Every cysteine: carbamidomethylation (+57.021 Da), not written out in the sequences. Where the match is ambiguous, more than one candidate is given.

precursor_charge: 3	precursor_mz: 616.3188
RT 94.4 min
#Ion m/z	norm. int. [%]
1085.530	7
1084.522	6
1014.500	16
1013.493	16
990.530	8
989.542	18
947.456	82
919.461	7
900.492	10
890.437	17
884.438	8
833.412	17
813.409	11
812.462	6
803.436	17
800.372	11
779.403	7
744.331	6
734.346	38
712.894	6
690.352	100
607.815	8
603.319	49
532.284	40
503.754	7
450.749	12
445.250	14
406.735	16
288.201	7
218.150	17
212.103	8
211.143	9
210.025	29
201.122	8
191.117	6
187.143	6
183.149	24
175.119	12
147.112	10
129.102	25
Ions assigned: {"y1": 175.12, "y4": 445.25, "y5": 532.28, "y6": 603.32, "y7": 690.35, "y8": 803.44, "y9": 900.49, "y9(2+)": 450.75, "b6": 734.35, "b7": 833.41, "b8": 890.44, "b9": 947.46, "a9": 919.46, "internal PL-CO": 183.15, "internal LS": 201.12, "internal PL": 211.14, "internal GGP": 212.10}
Leading candidate: YRAEVDVGGPLSASGNVR (99%)
Monoisotopic mass: 1845.9333 Da; Error: +0.7 ppm; Intensity explained: 64%; Taxon: Pseudomonas aeruginosa

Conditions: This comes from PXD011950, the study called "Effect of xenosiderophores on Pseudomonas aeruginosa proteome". The sample derives from Pseudomonas aeruginosa PAO1. Sample details: strain: PAO1; material: cell lysate; medium: iron-starvation medium. The peptides come from proteins digested with trypsin. Acquisition instrument: Q Exactive.